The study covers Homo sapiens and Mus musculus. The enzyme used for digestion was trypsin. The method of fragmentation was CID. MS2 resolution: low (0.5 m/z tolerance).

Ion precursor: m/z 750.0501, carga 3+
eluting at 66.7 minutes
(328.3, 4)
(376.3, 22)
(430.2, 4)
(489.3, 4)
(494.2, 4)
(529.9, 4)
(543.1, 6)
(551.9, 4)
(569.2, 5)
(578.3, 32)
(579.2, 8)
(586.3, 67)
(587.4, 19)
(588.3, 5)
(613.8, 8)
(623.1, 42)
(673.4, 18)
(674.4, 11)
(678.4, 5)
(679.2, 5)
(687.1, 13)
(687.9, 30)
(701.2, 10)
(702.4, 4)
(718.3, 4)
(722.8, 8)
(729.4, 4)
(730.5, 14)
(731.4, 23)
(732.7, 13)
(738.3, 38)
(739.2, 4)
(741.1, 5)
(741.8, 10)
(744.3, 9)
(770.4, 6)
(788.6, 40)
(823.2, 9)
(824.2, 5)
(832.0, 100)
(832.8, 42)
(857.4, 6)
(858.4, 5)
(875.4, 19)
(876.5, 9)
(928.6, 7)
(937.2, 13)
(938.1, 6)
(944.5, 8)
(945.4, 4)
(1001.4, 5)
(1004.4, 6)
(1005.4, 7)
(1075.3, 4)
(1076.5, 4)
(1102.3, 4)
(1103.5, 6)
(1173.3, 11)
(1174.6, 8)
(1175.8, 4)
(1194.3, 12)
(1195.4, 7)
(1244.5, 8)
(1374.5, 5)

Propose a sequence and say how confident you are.
(tmt)-DEVQNEGTAAESDSPLK(tmt) (0.99)

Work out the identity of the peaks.
376.3 = y1; 489.3 = y2; 586.3 = y3; 673.4 = y4; 875.4 = y6; 1004.4 = y7; 1075.3 = y8; 701.2 = b4; 944.5 = b6; 1001.4 = b7; 1102.3 = b8; 551.9 = b8++; 1173.3 = b9; 1244.5 = b10; 623.1 = b10++; 687.1 = b11++; 730.5 = b12++; 832.0 = b14++; 937.2 = b16++; 770.4 = y5-H2O; 857.4 = y6-H2O; 578.3 = b9-H2O++; 613.8 = b10-H2O++; 678.4 = b11-H2O++; 788.6 = b13++ or y5; 823.2 = b14-H2O++ or b14-NH3++; 744.3 = parent-H2O+++; 674.4 = y4 13C; 702.4 = b4 13C; 876.5 = y6 13C; 945.4 = b6 13C